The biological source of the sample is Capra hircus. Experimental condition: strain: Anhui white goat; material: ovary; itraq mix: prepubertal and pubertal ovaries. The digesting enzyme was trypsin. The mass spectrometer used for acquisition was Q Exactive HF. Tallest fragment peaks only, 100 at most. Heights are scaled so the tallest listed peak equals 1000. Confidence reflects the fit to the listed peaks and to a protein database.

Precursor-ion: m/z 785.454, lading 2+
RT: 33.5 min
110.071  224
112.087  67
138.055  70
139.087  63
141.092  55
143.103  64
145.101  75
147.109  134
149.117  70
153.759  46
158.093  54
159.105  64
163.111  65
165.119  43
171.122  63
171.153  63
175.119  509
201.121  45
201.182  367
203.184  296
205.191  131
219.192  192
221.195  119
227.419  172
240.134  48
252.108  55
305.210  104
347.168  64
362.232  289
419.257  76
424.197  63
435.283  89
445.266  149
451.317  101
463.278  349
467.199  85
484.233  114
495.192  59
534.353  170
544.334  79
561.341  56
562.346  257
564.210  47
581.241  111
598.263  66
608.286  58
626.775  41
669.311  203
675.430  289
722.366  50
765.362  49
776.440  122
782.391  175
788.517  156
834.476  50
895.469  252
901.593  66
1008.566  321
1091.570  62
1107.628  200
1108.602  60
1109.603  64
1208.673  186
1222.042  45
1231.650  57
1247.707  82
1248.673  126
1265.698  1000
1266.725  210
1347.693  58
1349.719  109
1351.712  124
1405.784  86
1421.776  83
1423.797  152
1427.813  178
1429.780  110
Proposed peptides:
1. (+304.21)-GTVIIIANHGDR (0.99)
Formula: C61[13C]7H116N21[15N]O20
Intensity explained: 47%
From protein: UTP--glucose-1-phosphate uridylyltransferase (UGP2, A0A8C2QV41)
Residues: 483-494
Protein's organism: Capra hircus
Observed mass: 1568.893 Da
Assignments:
- H immonium, 110.071
- R-NH3 immonium, 112.087
- y1-NH3, 158.093
- y1, 175.119
- int(NH), 252.108
- intact tag, 305.210
- y3, 347.168
- b1, 362.232
- a2, 435.283
- b2-H2O, 445.266
- b2, 463.278
- y4-NH3, 467.199
- y4, 484.233
- a3, 534.353
- b3-H2O, 544.334
- b3, 562.346
- y5-NH3, 581.241
- y5, 598.263
- y6, 669.311
- b4, 675.430
- y7-NH3, 765.362
- precursor-H2O++, 776.440
- y7, 782.391
- b5, 788.517
- y8, 895.469
- b6, 901.593
- y9, 1008.566
- y10, 1107.628
- y11, 1208.673